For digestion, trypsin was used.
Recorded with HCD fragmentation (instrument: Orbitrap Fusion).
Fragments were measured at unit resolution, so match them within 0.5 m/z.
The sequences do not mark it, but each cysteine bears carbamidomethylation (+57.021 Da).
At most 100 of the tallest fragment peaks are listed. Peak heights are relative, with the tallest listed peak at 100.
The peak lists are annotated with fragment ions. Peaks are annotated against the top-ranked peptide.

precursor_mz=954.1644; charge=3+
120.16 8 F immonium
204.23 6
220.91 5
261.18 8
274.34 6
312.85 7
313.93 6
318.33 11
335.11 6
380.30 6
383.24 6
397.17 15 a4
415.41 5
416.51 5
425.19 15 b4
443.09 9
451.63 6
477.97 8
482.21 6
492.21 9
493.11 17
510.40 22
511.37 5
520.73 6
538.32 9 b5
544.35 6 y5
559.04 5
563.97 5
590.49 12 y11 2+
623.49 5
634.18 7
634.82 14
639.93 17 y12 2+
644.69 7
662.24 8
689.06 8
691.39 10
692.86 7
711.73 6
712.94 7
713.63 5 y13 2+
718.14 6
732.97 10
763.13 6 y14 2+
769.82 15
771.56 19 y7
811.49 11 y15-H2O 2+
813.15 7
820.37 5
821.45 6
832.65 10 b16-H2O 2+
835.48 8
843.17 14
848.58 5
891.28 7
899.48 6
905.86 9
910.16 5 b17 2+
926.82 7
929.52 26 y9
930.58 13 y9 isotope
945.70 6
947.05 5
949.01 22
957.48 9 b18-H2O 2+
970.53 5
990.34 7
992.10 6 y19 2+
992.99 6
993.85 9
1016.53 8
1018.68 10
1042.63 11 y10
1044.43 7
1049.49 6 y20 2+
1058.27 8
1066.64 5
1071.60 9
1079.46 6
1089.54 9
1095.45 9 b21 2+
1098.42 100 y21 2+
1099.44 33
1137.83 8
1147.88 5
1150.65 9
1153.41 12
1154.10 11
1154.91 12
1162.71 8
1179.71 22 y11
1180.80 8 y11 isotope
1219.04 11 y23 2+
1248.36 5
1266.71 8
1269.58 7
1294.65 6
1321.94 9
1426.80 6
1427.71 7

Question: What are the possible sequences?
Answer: GYGFIQPDTGGKDVFVHISAVQQAGLR 0.99

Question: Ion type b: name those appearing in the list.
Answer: b4, b5, b17 and b21.

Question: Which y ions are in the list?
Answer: y5, y7, y9, y10, y11, y12, y13, y14, y19, y20, y21 and y23.

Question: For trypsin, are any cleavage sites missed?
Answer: The number of missed sites is 1: after K12.

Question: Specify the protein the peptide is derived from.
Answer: Cold-shock DNA-binding domain protein (Mchl_4315, B7L2P7), residues 14 to 40.